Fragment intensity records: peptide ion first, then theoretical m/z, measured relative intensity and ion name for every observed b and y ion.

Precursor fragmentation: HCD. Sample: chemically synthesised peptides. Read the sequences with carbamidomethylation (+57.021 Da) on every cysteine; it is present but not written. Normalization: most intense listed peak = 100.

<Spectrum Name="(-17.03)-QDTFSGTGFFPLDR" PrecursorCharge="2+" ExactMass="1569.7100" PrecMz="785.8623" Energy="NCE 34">
<peak_mz>175.119 227.066 290.146 328.114 403.230 475.182 500.283 562.214 619.236 647.351 720.284 777.305 794.420 851.441 952.489 1009.510 1096.542</peak_mz>
<i>39 1 10 16 4 16 100 15 2 48 3 3 17 52 17 43 34</i>
<ann>"y1+" "b2+" "y2+" "b3+" "y3+" "b4+" "y4+" "b5+" "b6+" "y5+" "b7+" "b8+" "y6+" "y7+" "y8+" "y9+" "y10+"</ann>
</Spectrum>

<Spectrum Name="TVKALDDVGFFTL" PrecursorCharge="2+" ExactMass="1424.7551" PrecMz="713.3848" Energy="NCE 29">
<peak_mz>132.102 201.123 233.150 329.218 380.218 400.255 421.735 450.245 513.340 523.779 527.286 584.308 597.314 628.366 647.838 683.376 743.393 842.462 899.483 1046.552 1193.620 1225.646 1294.668</peak_mz>
<i>10 9 100 4 17 11 2 8 11 9 1 2 3 10 13 2 12 15 45 61 24 9 2</i>
<ann>"y1+" "b2+" "y2+" "b3+" "y3+" "b4+" "b8++" "b9++" "b5+" "b10++" "y4+" "y5+" "b11++" "b6+" "b12++" "y6+" "b7+" "b8+" "b9+" "b10+" "b11+" "y11+" "b12+"</ann>
</Spectrum>

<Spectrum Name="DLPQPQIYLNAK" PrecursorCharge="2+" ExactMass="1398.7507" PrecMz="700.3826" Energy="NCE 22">
<peak_mz>229.118 454.230 473.771 586.327 608.340 946.536 1074.594 1171.647</peak_mz>
<i>3 3 3 100 2 31 2 5</i>
<ann>"b2+" "b4+" "y8++" "y10++" "y5+" "y8+" "y9+" "y10+"</ann>
</Spectrum>

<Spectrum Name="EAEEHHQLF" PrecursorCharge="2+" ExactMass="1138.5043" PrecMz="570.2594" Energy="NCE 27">
<peak_mz>166.086 201.087 279.170 330.130 431.178 470.220 487.720 505.738 544.288 596.231 681.347 733.290 810.389 861.349 939.432 974.433</peak_mz>
<i>90 21 31 12 100 22 93 21 10 10 23 26 19 45 22 9</i>
<ann>"y1+" "b2+" "y2+" "b3+" "b7++" "y7++" "b8++" "y8++" "y4+" "b5+" "y5+" "b6+" "y6+" "b7+" "y7+" "b8+"</ann>
</Spectrum>